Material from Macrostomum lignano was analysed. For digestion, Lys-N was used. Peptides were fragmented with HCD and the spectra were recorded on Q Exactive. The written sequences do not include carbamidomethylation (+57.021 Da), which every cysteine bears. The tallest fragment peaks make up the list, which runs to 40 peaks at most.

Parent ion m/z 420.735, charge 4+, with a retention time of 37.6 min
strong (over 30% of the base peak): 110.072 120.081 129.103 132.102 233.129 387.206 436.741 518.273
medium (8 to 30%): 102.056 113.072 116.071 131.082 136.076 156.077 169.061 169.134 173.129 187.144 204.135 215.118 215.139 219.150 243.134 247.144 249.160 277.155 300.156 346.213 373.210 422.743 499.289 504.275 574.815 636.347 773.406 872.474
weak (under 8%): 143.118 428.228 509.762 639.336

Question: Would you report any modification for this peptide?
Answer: No, nothing to report.

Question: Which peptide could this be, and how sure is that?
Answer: KALADHHVYLEGTLL - confident, 99%

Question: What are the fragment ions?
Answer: y_1 132.102 | b_5 499.289 | b_6 636.347 | b_7 773.406 | b_7²⁺ 387.206 | b_8 872.474 | b_8²⁺ 436.741 | b_9²⁺ 518.273 | b_10²⁺ 574.815 | b_11²⁺ 639.336 | b_8-NH3²⁺ 428.228 | b_9-NH3²⁺ 509.762 | internal TL-CO 187.144 | internal TL 215.139 | internal LE 243.134 | internal YL-CO 249.160 | internal YL 277.155 | internal LAD 300.156 | E immonium 102.056 | H immonium 110.072 | Y immonium 136.076

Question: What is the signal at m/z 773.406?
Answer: The ion b_7 accounts for m/z 773.406: the first 7 residues (KALADHH), charge 1+.

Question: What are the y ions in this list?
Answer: y1.

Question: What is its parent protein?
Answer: Fructose-bisphosphate aldolase (BOX15_Mlig011175g3, A0A267DJF5), residues 222 to 236; the same sequence is also encoded elsewhere (other genes: 5).